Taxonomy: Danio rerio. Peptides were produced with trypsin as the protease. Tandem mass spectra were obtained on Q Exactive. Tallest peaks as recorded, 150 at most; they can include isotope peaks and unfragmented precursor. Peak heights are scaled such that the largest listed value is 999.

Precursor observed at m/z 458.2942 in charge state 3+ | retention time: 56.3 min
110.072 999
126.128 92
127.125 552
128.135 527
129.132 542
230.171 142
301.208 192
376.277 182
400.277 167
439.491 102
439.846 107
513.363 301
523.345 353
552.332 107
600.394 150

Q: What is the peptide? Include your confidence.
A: [+229.1629]-AVLSHLFK[+229.1629] - very high

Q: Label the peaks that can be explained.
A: 110.07 (imm H), 126.13 (reporter), 127.13 (reporter), 128.14 (reporter), 129.13 (reporter), 230.17 (whole tag), 301.21 (b1), 376.28 (y1), 400.28 (b2), 513.36 (b3), 523.35 (y2), 600.39 (b4)